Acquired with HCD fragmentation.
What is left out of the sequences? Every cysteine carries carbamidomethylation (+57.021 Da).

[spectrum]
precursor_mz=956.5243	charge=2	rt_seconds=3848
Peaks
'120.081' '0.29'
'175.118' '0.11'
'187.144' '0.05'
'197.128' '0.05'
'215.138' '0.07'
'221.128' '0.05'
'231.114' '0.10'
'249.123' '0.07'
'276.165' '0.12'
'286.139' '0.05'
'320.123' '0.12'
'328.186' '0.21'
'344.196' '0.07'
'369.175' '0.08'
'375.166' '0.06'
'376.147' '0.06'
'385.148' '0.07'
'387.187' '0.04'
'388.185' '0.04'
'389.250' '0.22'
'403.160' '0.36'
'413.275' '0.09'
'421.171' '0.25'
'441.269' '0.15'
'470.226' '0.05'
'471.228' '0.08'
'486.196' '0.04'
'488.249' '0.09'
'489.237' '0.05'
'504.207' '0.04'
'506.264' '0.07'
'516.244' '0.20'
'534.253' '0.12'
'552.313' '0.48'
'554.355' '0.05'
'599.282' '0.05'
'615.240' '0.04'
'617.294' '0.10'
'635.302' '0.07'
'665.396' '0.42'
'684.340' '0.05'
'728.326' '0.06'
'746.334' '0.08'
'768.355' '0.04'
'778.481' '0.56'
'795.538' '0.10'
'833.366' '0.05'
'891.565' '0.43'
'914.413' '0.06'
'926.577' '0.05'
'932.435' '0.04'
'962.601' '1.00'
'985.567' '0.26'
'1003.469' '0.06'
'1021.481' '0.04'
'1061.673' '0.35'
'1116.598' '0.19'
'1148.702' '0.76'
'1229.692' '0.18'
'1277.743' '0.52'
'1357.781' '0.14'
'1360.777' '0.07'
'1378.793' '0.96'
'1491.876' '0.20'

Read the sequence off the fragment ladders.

Precursor m/z 956.5243, charge 2+, neutral mass 1911.034 Da.

y-ion ladder, read starting at the C-terminus, from H2O plus a proton (19.018):
y1 175.118: +156.100 = R
y2 276.165: +101.047 = T
y3 389.250: +113.085 = L/I
y4 552.313: +163.063 = Y
y5 665.396: +113.083 = L/I
y6 778.481: +113.085 = L/I
y7 891.565: +113.084 = L/I
y8 962.601: +71.036 = A
y9 1061.673: +99.072 = V
y10 1148.702: +87.029 = S
y11 1277.743: +129.041 = E
y12 1378.793: +101.050 = T
y13 1491.876: +113.083 = L/I
Going from the last y ion to the whole peptide (MH+): 420.17 = residues left unassigned

Reading from the N-terminal end, the b series starts at a proton (1.007):
b? 320.123: +319.116 = residues left unassigned
b? 421.171: +101.048 = T
b? 534.253: +113.082 = L/I
b? 635.302: +101.049 = T
b? 1021.481: +386.179 = residues left unassigned

Reading, N- to C-terminus: [319.116]TLTESVALLLYLTR (unresolved stretches are given as masses). L stands for leucine or isoleucine, which have the same mass.

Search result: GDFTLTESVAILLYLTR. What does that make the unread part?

- GDF: calculated 319.117, observed 319.116
Total: 1911.035 Da calculated, 1911.034 Da from the precursor.

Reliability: 99%
Fragment annotation: 120.081 is imm(F) | 175.118 is y_1 | 187.144 is int. TL-CO | 197.128 is int. TL-H2O | 215.138 is int. TL | 221.128 is int. FT-CO | 231.114 is int. FT-H2O | 249.123 is int. FT | 276.165 is y_2 | 320.123 is b_3 | 387.187 is int. ESVA | 389.250 is y_3 | 403.160 is b_4-H2O | 421.171 is b_4 | 506.264 is a_5 | 516.244 is b_5-H2O | 534.253 is b_5 | 552.313 is y_4 | 617.294 is b_6-H2O | 635.302 is b_6 | 665.396 is y_5 | 746.334 is b_7-H2O | 778.481 is y_6 | 833.366 is b_8-H2O | 891.565 is y_7 | 932.435 is b_9-H2O | 962.601 is y_8 | 1003.469 is b_10-H2O | 1021.481 is b_10 | 1061.673 is y_9 | 1148.702 is y_10 | 1277.743 is y_11 | 1360.777 is y_12-H2O | 1378.793 is y_12 | 1491.876 is y_13